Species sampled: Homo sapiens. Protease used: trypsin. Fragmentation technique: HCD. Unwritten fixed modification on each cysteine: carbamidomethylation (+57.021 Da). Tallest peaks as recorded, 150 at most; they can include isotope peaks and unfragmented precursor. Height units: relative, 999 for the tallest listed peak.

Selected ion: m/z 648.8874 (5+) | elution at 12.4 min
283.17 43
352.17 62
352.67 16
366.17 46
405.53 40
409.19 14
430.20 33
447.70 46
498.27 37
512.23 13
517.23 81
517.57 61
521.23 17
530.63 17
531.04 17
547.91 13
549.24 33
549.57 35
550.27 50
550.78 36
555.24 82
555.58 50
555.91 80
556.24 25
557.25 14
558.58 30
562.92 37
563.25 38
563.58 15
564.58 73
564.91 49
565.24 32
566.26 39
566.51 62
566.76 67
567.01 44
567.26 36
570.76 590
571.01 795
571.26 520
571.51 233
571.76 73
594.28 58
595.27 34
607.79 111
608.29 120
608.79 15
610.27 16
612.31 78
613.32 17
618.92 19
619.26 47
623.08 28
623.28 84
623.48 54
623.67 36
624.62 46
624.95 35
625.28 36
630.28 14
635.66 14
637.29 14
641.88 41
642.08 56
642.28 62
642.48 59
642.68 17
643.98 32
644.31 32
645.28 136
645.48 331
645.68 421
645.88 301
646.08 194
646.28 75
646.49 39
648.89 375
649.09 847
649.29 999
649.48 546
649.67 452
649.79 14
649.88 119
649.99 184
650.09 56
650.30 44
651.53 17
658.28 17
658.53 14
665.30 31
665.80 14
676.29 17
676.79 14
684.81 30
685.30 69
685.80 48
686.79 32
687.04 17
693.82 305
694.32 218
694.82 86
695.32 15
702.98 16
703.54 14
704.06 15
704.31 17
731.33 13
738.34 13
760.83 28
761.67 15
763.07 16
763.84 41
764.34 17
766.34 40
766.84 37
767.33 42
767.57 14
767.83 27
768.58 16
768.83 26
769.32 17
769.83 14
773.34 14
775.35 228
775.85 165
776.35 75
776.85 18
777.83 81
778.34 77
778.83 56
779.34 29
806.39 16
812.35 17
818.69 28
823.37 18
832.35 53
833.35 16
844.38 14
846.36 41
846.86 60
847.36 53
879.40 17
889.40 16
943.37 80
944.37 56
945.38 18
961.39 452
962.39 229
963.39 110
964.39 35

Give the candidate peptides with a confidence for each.
EGSRPMMGDHRDGQHYGDDRHGHGGPPER
ID confidence: 0.99

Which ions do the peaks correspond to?
y(11)^3+ at 405.53, b(4) at 430.20, y(4) at 498.27, y(14)^3+ at 517.23, y(14)^3+ M+1 at 517.57, y(10)^2+ at 550.27, y(10)^2+ M+1 at 550.78, y(15)^3+ at 562.92, y(15)^3+ M+1 at 563.25, y(15)^3+ M+2 at 563.58, b(15)^3+ at 564.58, b(15)^3+ M+1 at 564.91, b(15)^3+ M+2 at 565.24, y(6)-NH3 at 595.27, y(11)^2+ at 607.79, y(11)^2+ M+1 at 608.29, y(6) at 612.31, y(6) M+1 at 613.32, b(16)^3+ at 618.92, b(11)-NH3^2+ at 619.26, y(28)^5+ at 623.08, y(28)^5+ M+1 at 623.28, y(28)^5+ M+2 at 623.48, y(28)^5+ M+3 at 623.67, y(17)^3+ at 624.62, y(17)^3+ M+1 at 624.95, y(17)^3+ M+2 at 625.28, precursor-H2O^5+ at 645.28, precursor-NH3^5+ at 645.48, precursor-NH3^5+ M+1 at 645.68, precursor-NH3^5+ M+2 at 645.88, precursor-NH3^5+ M+3 at 646.08, precursor^5+ at 648.89, precursor^5+ M+1 at 649.09, precursor^5+ M+2 at 649.29, precursor^5+ M+3 at 649.48, y(12)^2+ at 665.30, y(12)^2+ M+1 at 665.80, b(18)^3+ at 676.29, y(13)-H2O^2+ at 684.81, b(12)^2+ at 685.30, b(12)^2+ M+1 at 685.80, y(13)^2+ at 693.82, y(13)^2+ M+1 at 694.32, y(13)^2+ M+2 at 694.82, y(13)^2+ M+3 at 695.32, y(14)-H2O^2+ at 766.34, y(14)-H2O^2+ M+1 at 766.84, y(14)-H2O^2+ M+2 at 767.33, y(14)-H2O^2+ M+3 at 767.83, y(14)^2+ at 775.35, y(14)^2+ M+1 at 775.85, y(14)^2+ M+2 at 776.35, y(14)^2+ M+3 at 776.85, b(14)^2+ at 777.83, b(14)^2+ M+1 at 778.34, b(14)^2+ M+2 at 778.83, b(14)^2+ M+3 at 779.34, y(8) at 806.39, b(21)^3+ at 812.35, b(8) at 846.36, b(9)-H2O at 943.37, b(9)-NH3 at 944.37, b(9)-NH3 M+1 at 945.38, b(9) at 961.39, b(9) M+1 at 962.39, b(9) M+2 at 963.39, b(9) M+3 at 964.39